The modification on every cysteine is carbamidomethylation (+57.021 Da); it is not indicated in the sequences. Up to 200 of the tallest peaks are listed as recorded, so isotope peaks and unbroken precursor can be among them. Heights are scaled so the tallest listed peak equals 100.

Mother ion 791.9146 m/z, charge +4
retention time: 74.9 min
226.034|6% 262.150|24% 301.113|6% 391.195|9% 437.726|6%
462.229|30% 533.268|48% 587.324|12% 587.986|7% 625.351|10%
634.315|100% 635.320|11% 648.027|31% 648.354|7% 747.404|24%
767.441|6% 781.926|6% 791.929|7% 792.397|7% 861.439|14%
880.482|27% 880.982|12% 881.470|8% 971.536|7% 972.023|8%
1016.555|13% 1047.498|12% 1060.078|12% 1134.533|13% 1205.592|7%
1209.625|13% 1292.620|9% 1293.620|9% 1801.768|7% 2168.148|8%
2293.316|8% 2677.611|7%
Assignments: y2 (262.150); int GEN (301.113); y3 (391.195); y4 (462.229); y5 (533.268); b16+++ (587.324); y6 (634.315); y6 isotope (635.320); y7 (747.404); y8 (861.439); b16++ (880.482); b16++ isotope (880.982); b18-H2O++ (971.536); b18-NH3++ (972.023); y10 (1047.498); y11 (1134.533); y12 (1205.592); b23++ (1209.625); y13 (1292.620); y13 isotope (1293.620)
Match: AKLGAVQNRLEHTINNLSASGENLTAAESR (high, 90%)
PTMs: none; Chemical formula: C131H222N44O47; Monoisotopic mass: 3163.6334 Da; Mass error: -1.3 ppm; Intensity explained: 72%; Cleavages seen: 12 of 29; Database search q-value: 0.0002; Source protein: Flagellin (hag, P02968); Precursor neutral mass: 3163.629 Da; Order taken from the database: A1-N16, G21-E22, S29-R30

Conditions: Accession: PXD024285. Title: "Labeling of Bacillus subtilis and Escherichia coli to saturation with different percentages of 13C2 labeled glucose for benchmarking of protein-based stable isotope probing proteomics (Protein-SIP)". Species in the dataset: Escherichia coli and Bacillus subtilis subsp. subtilis 6051-HGW. Sample details: strain: ATCC 6051; material: cells; medium: Bacillus minimal medium with glucose; treatment: glucose-2-13C labeling; dose: 0% 13C2 glucose (natural abundance). The protein sample was treated with trypsin for digestion. Instrument: Q Exactive Plus; fragmentation: HCD.